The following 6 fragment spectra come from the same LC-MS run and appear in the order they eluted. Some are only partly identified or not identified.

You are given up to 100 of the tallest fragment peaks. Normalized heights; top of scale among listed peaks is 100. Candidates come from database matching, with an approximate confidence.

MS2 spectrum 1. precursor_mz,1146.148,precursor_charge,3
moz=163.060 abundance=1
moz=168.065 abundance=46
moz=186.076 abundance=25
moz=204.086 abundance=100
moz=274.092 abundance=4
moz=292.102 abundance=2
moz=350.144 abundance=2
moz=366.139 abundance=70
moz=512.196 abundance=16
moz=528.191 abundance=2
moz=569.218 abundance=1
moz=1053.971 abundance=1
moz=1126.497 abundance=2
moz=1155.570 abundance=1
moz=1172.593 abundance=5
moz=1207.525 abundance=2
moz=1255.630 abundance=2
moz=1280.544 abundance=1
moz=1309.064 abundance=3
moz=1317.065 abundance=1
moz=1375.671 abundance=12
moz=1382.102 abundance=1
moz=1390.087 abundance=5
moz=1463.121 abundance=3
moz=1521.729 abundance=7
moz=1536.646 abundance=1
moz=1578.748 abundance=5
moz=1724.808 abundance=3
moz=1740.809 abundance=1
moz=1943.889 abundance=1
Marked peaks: nothing assigned
Suggested sequence: no reliable match

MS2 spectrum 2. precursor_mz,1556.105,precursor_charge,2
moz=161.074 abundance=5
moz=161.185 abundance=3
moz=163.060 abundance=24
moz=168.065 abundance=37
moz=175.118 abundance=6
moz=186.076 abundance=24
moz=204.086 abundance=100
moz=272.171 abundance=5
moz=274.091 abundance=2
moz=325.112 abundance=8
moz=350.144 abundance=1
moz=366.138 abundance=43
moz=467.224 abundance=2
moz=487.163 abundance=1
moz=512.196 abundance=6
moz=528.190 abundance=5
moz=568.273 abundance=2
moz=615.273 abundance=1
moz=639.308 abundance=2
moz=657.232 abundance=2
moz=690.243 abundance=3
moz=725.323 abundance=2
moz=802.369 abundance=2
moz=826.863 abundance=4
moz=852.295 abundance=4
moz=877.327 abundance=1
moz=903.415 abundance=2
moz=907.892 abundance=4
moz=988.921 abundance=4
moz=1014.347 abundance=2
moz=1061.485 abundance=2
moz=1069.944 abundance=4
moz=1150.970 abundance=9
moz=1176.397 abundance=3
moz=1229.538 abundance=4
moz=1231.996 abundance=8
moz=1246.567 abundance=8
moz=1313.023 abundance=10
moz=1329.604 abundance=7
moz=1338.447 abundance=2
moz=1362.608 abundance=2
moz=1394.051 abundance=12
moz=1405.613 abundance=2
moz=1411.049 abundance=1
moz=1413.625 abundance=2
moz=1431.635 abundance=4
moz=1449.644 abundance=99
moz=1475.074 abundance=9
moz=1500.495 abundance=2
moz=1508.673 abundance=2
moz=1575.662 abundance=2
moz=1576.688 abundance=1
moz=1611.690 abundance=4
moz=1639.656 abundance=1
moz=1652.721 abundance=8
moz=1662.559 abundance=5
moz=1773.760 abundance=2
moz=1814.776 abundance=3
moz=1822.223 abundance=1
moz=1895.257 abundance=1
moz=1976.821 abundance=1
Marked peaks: 175.118 (y(1) +R); 467.224 (y(3) +YE); 568.273 (y(4) +T); 639.308 (y(5) +A); 802.369 (y(6) +Y); 903.415 (y(7) +T); 1061.485 (y(9) +GT); 168.065 (HexNAc-2H2O oxonium); 186.076 (HexNAc-H2O oxonium); 204.086 (HexNAc oxonium); 366.138 (HexHexNAc oxonium); 528.190 (Hex2HexNAc oxonium); 725.323 (Y1++); 826.863 (Y2++); 907.892 (Y3++); 988.921 (Y4++); 1069.944 (Y5++); 1246.567 (Y0); 1449.644 (Y1); 1652.721 (Y2); 1814.776 (Y3); 1976.821 (Y4)
Suggested sequence: ANGTTYATYER, glycosylated (about 1865 Da of glycan, composition uncertain), highly likely, 90%

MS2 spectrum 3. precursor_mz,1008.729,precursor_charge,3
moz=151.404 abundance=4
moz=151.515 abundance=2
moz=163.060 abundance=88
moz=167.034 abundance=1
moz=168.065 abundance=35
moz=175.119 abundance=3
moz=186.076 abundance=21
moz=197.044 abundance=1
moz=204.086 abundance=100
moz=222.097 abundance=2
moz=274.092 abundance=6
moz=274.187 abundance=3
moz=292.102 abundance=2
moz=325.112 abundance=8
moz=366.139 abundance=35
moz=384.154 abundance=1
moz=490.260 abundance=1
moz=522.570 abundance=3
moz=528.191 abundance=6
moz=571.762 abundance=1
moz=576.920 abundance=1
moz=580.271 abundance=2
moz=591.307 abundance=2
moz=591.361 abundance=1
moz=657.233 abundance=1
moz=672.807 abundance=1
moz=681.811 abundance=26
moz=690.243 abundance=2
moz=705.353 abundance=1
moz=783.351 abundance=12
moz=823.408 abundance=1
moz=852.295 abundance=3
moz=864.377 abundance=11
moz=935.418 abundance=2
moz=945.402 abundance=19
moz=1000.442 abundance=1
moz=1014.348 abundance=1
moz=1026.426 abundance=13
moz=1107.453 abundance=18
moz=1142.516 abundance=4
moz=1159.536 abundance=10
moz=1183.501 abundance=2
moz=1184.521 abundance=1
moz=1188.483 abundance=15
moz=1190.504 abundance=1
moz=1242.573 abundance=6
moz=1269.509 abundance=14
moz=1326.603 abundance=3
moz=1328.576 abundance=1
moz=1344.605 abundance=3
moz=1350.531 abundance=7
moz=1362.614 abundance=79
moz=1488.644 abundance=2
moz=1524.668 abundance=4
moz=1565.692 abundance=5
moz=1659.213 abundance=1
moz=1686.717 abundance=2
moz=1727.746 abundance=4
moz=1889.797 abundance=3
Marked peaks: 175.119 (y(1) +R); 274.187 (y(2) +V); 490.260 (y(4) +SE); 591.307 (y(5) +T); 705.353 (y(6) +N); 384.154 (b(3) +YGY); 168.065 (HexNAc-2H2O oxonium); 186.076 (HexNAc-H2O oxonium); 204.086 (HexNAc oxonium); 366.139 (HexHexNAc oxonium); 522.570 (Y2+++); 528.191 (Hex2HexNAc oxonium); 580.271 (Y0++); 681.811 (Y1++); 783.351 (Y2++); 864.377 (Y3++); 945.402 (Y4++); 1026.426 (Y5++); 1159.536 (Y0); 1362.614 (Y1); 1565.692 (Y2); 1727.746 (Y3); 1889.797 (Y4)
Suggested sequence: YGYANTSEVR carrying about 1865 Da of N-glycan of unsettled composition, highly likely, 90%

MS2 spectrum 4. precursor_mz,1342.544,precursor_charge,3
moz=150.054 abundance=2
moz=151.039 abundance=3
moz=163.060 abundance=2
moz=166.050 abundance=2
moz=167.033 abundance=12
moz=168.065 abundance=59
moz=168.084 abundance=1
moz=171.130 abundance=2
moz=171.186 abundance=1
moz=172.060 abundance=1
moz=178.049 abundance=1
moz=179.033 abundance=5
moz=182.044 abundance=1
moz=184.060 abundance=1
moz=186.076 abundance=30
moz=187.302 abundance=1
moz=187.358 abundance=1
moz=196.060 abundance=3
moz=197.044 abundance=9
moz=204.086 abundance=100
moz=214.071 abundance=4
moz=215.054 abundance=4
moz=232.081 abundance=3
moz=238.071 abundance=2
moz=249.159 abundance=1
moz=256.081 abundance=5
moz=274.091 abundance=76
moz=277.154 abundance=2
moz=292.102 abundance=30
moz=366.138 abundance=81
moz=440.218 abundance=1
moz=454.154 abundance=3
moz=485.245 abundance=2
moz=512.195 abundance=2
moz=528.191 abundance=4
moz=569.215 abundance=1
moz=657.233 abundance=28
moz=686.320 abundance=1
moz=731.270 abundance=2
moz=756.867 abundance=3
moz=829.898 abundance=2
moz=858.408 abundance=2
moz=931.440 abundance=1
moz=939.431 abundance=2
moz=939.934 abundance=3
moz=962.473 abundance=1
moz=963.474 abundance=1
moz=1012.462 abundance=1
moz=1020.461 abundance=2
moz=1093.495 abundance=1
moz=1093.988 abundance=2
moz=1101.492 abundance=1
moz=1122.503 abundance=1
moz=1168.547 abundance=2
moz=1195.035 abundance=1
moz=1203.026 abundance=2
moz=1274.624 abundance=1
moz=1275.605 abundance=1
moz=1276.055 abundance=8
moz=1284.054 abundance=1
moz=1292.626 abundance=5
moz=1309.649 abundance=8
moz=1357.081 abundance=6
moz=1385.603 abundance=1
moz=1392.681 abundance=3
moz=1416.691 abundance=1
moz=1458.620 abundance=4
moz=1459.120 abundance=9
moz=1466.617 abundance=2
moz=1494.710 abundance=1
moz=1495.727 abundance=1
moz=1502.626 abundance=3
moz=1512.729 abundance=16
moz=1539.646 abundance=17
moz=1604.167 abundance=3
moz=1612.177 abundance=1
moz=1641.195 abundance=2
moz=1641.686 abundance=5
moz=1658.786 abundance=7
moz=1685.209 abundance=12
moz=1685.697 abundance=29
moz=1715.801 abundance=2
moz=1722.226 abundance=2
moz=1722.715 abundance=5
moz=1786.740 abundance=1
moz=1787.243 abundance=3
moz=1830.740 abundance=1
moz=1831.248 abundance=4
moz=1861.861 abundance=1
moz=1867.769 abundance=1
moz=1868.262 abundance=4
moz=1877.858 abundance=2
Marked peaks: 485.245 (y(4)); 686.320 (y(6) +SN); 277.154 (b(2) +YL); 440.218 (b(3) +Y); 962.473 (b(8)); 249.159 (a(2)); 168.065 (HexNAc-2H2O oxonium); 186.076 (HexNAc-H2O oxonium); 204.086 (HexNAc oxonium); 274.091 (NeuAc-H2O oxonium); 292.102 (NeuAc oxonium); 366.138 (HexHexNAc oxonium); 512.195 (HexHexNAcFuc oxonium); 528.191 (Hex2HexNAc oxonium); 657.233 (HexHexNAcNeuAc oxonium); 756.867 (Y1++); 829.898 (Y1+Fuc++); 858.408 (Y2++); 931.440 (Y2+Fuc++); 939.431 (Y3++); 1020.461 (Y4++); 1101.492 (Y5++); 1309.649 (Y0); 1512.729 (Y1); 1658.786 (Y1+Fuc); 1715.801 (Y2); 1861.861 (Y2+Fuc); 1877.858 (Y3); 939.934 (Y3++ M+1); 963.474 (b(8) M+1)
Suggested sequence: YLYLASN[Glycan:HexNAc5Hex6Fuc1NeuAc2]HSNK, highly likely, 90%

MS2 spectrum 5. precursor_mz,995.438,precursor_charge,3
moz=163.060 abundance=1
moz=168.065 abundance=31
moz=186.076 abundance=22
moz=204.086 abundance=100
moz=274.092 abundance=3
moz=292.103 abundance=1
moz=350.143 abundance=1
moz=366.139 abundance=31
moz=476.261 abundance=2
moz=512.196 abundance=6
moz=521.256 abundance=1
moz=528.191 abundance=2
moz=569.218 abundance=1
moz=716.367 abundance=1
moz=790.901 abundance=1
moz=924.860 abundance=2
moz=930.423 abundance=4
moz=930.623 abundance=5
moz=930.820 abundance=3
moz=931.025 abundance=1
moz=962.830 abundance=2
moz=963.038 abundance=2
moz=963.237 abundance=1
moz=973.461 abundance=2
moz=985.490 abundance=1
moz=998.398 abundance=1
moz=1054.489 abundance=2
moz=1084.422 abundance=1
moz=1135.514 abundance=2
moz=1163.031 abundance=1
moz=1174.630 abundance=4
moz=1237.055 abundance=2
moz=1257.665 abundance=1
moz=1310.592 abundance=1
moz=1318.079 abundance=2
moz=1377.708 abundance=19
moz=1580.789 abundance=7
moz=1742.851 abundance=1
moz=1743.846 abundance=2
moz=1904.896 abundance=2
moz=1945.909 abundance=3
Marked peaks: nothing assigned
Suggested sequence: no reliable match

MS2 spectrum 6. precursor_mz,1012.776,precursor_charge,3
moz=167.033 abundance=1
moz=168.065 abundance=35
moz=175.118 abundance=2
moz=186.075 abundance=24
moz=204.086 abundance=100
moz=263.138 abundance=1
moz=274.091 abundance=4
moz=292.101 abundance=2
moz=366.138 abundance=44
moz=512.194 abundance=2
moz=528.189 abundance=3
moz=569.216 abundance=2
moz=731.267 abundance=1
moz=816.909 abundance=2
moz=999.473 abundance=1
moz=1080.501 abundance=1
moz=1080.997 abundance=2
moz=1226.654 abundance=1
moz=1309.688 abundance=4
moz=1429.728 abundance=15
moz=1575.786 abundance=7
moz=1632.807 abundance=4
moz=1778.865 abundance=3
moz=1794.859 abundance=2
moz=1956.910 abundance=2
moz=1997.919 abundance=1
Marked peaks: 175.118 (y(1) +R); 263.138 (b(2) +VY); 168.065 (HexNAc-2H2O oxonium); 186.075 (HexNAc-H2O oxonium); 204.086 (HexNAc oxonium); 366.138 (HexHexNAc oxonium); 512.194 (HexHexNAcFuc oxonium); 528.189 (Hex2HexNAc oxonium); 816.909 (Y2++); 1226.654 (Y0); 1429.728 (Y1); 1575.786 (Y1+Fuc); 1632.807 (Y2); 1778.865 (Y2+Fuc); 1794.859 (Y3); 1956.910 (Y4)
Suggested sequence: VYVYALNQTR with an N-glycan of about 1810 Da, composition not settled, highly likely, 90%

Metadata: Proteins were subjected to digestion with trypsin. MS/MS fragmentation: HCD.